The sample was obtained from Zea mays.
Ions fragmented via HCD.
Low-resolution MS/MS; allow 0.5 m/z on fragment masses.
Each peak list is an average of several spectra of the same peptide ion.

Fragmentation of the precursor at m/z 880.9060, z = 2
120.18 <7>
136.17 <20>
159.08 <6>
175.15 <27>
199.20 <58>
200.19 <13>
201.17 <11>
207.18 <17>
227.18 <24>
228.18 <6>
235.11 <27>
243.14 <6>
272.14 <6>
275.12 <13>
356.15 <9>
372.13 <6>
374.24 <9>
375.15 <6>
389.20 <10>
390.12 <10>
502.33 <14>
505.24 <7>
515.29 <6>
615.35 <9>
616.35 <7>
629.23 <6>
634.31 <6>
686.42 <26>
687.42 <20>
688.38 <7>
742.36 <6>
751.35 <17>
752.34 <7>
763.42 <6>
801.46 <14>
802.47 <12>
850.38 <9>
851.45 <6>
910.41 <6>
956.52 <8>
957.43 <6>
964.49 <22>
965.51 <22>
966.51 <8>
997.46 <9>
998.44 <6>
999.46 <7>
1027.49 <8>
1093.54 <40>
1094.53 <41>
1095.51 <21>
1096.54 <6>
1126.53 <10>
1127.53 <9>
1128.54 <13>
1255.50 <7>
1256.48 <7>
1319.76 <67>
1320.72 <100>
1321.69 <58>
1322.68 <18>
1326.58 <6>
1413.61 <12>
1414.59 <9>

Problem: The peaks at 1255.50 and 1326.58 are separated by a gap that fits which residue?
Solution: Measured gap 71.08 versus residue mass 71.04: a match to alanine (A).

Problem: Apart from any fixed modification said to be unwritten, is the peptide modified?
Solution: The answer is no.

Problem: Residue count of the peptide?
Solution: Its length is 16 residues.

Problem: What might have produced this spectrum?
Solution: YAISAEEFSEEMVGAK (0.99)

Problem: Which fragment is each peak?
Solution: F immonium 120.18, a2 207.18, b2 235.11, y3 275.12, y4-H2O 356.15, y4 374.24, y5 505.24, y6 634.31, y7 763.42, y8 850.38, y8 isotope 851.45, y9 997.46, y10 1126.53, y11 1255.50, y12 1326.58, y13 1413.61, y13 isotope 1414.59

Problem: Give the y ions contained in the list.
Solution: y3, y4, y5, y6, y7, y8, y9, y10, y11, y12 and y13.

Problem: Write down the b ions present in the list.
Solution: b2.